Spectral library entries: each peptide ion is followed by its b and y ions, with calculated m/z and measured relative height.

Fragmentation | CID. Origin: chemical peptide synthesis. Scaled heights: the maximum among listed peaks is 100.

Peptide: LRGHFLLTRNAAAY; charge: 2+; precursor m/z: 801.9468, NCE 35
{253.1183, 12} "y2"
{270.1924, 8} "b2"
{324.1554, 3} "y3"
{327.2139, 3} "b3"
{419.2583, 7} "b7^2"
{440.2378, 2} "y8^2"
{464.2728, 7} "b4"
{469.7822, 4} "b8^2"
{496.7798, 2} "y9^2"
{509.2354, 3} "y5"
{547.8327, 25} "b9^2"
{570.3140, 2} "y10^2"
{604.8542, 19} "b10^2"
{611.3412, 18} "b5"
{638.8435, 9} "y11^2"
{640.3727, 16} "b11^2"
{665.3365, 10} "y6"
{667.3542, 66} "y12^2"
{675.8913, 29} "b12^2"
{711.4099, 100} "b13^2"
{724.4253, 23} "b6"
{745.4048, 11} "y13^2"
{766.3842, 28} "y7"
{837.5094, 25} "b7"
{879.4683, 28} "y8"
{938.5571, 8} "b8"
{992.5524, 35} "y9"
{1094.6582, 4} "b9"
{1139.6207, 27} "y10"
{1276.6797, 14} "y11"
{1333.7012, 63} "y12"

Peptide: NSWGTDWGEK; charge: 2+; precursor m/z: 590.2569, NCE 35
{202.0822, 13} "b2"
{276.1554, 2} "y2"
{333.1768, 10} "y3"
{388.1616, 45} "b3"
{445.1830, 5} "b4"
{489.7194, 24} "y8^2"
{519.2562, 17} "y4"
{533.2354, 13} "y9^2"
{546.2307, 5} "b5"
{634.2831, 10} "y5"
{661.2576, 12} "b6"
{735.3308, 13} "y6"
{792.3522, 100} "y7"
{847.3369, 6} "b7"
{904.3584, 2} "b8"
{978.4316, 63} "y8"
{1033.4010, 6} "b9"
{1065.4636, 2} "y9"

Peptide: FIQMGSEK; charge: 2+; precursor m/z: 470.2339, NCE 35
{261.1598, 23} "b2"
{340.1576, 6} "y6^2"
{363.1874, 2} "y3"
{389.2183, 13} "b3"
{396.6996, 2} "y7^2"
{420.2089, 10} "y4"
{520.2588, 2} "b4"
{551.2494, 25} "y5"
{664.3123, 2} "b6"
{679.3079, 100} "y6"
{792.3920, 3} "y7"
{793.3549, 3} "b7"

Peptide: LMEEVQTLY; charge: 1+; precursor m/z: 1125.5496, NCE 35
{503.2170, 3} "b4"
{524.2715, 6} "y4"
{602.2854, 6} "b5"
{623.3399, 1} "y5"
{730.3440, 12} "b6"
{831.3917, 24} "b7"
{881.4251, 4} "y7"
{944.4758, 100} "b8"

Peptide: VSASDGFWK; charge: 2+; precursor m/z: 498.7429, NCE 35
{187.1077, 24} "b2"
{258.1448, 2} "b3"
{333.1921, 5} "y2"
{345.1768, 3} "b4"
{405.6927, 8} "y7^2"
{449.2087, 4} "y8^2"
{460.2038, 5} "b5"
{480.2605, 11} "y3"
{537.2820, 8} "y4"
{652.3090, 11} "y5"
{664.2937, 2} "b7"
{739.3409, 30} "y6"
{810.3781, 100} "y7"
{850.3730, 3} "b8"
{897.4101, 36} "y8"

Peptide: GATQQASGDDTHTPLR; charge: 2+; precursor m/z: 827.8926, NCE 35
{358.1721, 4} "b4"
{385.2558, 49} "y3"
{486.2307, 36} "b5"
{557.2678, 8} "b6"
{585.2809, 2} "y11^2"
{623.3624, 17} "y5"
{644.2998, 5} "b7"
{649.3102, 4} "y12^2"
{684.2947, 2} "b14^2"
{701.3213, 2} "b8"
{713.3395, 7} "y13^2"
{724.4100, 42} "y6"
{763.8633, 26} "y14^2"
{799.3819, 4} "y15^2"
{816.3483, 5} "b9"
{839.4370, 27} "y7"
{931.3752, 11} "b10"
{954.4639, 13} "y8"
{1011.4854, 50} "y9"
{1032.4229, 4} "b11"
{1098.5175, 89} "y10"
{1169.4818, 100} "b12"
{1270.5294, 58} "b13"
{1297.6132, 18} "y12"
{1425.6718, 1} "y13"
{1480.6663, 8} "b15"

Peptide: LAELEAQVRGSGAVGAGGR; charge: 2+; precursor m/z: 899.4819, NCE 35
{289.1619, 5} "y3"
{314.1711, 14} "b3"
{360.1990, 5} "y4"
{366.1934, 2} "y9^2"
{394.7041, 1} "y10^2"
{417.2205, 18} "y5"
{427.2551, 8} "b4"
{472.7547, 2} "y11^2"
{516.2889, 14} "y6"
{522.2889, 4} "y12^2"
{534.2958, 2} "b10^2"
{556.2977, 9} "b5"
{577.8118, 5} "b11^2"
{586.3182, 9} "y13^2"
{587.3260, 12} "y7"
{606.3226, 4} "b12^2"
{621.8367, 54} "y14^2"
{627.3348, 14} "b6"
{641.8411, 2} "b13^2"
{644.3475, 20} "y8"
{686.3580, 5} "y15^2"
{691.3754, 1} "b14^2"
{731.3795, 11} "y9"
{742.9000, 100} "y16^2"
{755.3934, 11} "b7"
{783.9153, 6} "b17^2"
{788.4009, 61} "y10"
{807.4213, 14} "y17^2"
{812.4261, 8} "b18^2"
{842.9399, 12} "y18^2"
{854.4618, 21} "b8"
{944.5021, 2} "y11"
{1010.5629, 21} "b9"
{1043.5704, 4} "y12"
{1067.5844, 6} "b10"
{1154.6165, 49} "b11"
{1171.6290, 1} "y13"
{1211.6378, 7} "b12"
{1282.6750, 7} "b13"
{1381.7434, 18} "b14"
{1438.7649, 8} "b15"
{1509.8020, 7} "b16"
{1566.8235, 4} "b17"
{1623.8448, 7} "b18"

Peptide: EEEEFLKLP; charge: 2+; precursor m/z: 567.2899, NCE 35
{229.1547, 22} "y2"
{259.0925, 2} "b2"
{309.2047, 2} "y5^2"
{357.2496, 28} "y3"
{453.2162, 2} "b7^2"
{470.3337, 11} "y4"
{502.7686, 7} "y8^2"
{509.7582, 20} "b8^2"
{517.1777, 5} "b4"
{617.4021, 9} "y5"
{664.2460, 3} "b5"
{746.4447, 5} "y6"
{777.3301, 26} "b6"
{875.4873, 7} "y7"
{905.4251, 41} "b7"
{1018.5092, 100} "b8"

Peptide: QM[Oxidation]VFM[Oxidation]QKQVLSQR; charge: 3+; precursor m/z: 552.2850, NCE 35
{175.1190, 5} "y1"
{195.6084, 7} "y3^2"
{252.1505, 5} "y4^2"
{276.1013, 5} "b2"
{301.6847, 2} "y5^2"
{303.1775, 5} "y2"
{365.7140, 7} "y6^2"
{375.1697, 7} "b3"
{390.2096, 46} "y3"
{429.7614, 15} "y7^2"
{463.2172, 12} "b7^2"
{493.7907, 15} "y8^2"
{503.2936, 100} "y4"
{522.2381, 12} "b4"
{527.2465, 7} "b8^2"
{567.3084, 37} "y9^2"
{576.7806, 5} "b9^2"
{602.3621, 56} "y5"
{633.3227, 5} "b10^2"
{640.8427, 41} "y10^2"
{669.2735, 2} "b5"
{676.8387, 2} "b11^2"
{690.3768, 46} "y11^2"
{730.4206, 46} "y6"
{797.3320, 5} "b6"

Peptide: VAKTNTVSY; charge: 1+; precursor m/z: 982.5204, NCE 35
{299.2078, 5} "b3"
{368.1816, 1} "y3"
{400.2554, 4} "b4"
{469.2293, 2} "y4"
{514.2984, 8} "b5"
{615.3461, 19} "b6"
{684.3199, 6} "y6"
{714.4145, 100} "b7"
{801.4465, 33} "b8"
{812.4149, 26} "y7"
{883.4520, 2} "y8"

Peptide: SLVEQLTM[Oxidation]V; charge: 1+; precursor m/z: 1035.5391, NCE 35
{366.1693, 6} "y3"
{429.2344, 3} "b4"
{479.2534, 11} "y4"
{557.2930, 10} "b5"
{607.3120, 23} "y5"
{670.3770, 47} "b6"
{736.3546, 23} "y6"
{771.4247, 46} "b7"
{835.4230, 12} "y7"
{918.4601, 100} "b8"

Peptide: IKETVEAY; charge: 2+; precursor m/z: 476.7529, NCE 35
{182.0812, 80} "y1"
{242.1863, 14} "b2"
{253.1183, 55} "y2"
{371.2289, 7} "b3"
{382.1609, 26} "y3"
{386.2160, 20} "b7^2"
{420.2109, 1} "y7^2"
{472.2766, 4} "b4"
{571.3450, 56} "b5"
{582.2770, 6} "y5"
{700.3876, 65} "b6"
{711.3196, 24} "y6"
{771.4247, 100} "b7"
{839.4146, 10} "y7"